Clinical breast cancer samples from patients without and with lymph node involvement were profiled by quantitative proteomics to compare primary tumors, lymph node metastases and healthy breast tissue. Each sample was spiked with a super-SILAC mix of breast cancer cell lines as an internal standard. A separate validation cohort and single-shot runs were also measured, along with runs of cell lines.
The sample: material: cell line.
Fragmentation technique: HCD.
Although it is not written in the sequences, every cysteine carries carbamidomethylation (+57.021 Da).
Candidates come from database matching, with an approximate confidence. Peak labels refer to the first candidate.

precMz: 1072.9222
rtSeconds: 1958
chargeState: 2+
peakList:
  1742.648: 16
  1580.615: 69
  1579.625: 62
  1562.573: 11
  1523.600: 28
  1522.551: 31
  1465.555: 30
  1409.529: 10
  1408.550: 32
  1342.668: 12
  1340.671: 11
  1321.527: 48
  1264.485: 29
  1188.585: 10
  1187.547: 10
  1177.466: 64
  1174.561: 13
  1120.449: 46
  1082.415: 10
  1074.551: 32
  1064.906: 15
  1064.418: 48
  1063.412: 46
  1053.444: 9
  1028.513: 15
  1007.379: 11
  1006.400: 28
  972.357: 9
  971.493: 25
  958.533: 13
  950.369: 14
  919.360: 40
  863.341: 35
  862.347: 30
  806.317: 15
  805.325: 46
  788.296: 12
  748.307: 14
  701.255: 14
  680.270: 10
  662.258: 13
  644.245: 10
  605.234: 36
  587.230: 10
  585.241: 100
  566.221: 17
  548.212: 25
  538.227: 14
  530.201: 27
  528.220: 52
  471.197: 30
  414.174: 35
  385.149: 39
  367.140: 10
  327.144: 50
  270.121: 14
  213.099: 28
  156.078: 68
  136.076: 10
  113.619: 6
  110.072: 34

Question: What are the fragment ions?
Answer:
y1+	156.078
y2+	213.099
y3+	270.121
y4+	327.144
y5+	414.174
y6+	471.197
y7+	528.220
y8+	585.241
y9+	748.307
y10+	805.325
y11+	862.347
y12+	919.360
y13+	1006.400
y14+	1063.412
y15+	1120.449
y16+	1177.466
y17+	1264.485
y18+	1321.527
y19+	1408.550
y20+	1465.555
y22+	1579.625
y23+	1742.648
b7+	566.221
b9+	680.270
b15+	1082.415
b6-H2O+	385.149
b7-H2O+	548.212
b8-H2O+	605.234
b9-H2O+	662.258
b11-H2O+	806.317
b12-H2O+	863.341
b13-H2O+	950.369
b14-H2O+	1007.379
a7+	538.227
parent-NH3++	1064.418
immonium H	110.072
immonium Y	136.076

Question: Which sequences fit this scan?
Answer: GGSGGSYGGGSGSGGGSGGGYGGGSGGGH 99%

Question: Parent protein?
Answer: Keratin, type I cytoskeletal 9 (KRT9, P35527), residues 514 to 542.

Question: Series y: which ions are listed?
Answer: y1, y2, y3, y4, y5, y6, y7, y8, y9, y10, y11, y12, y13, y14, y15, y16, y17, y18, y19, y20, y22 and y23.

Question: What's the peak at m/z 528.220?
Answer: The ion observed at m/z 528.220 is y7+. It represents the last 7 residues (GGSGGGH), charge 1+.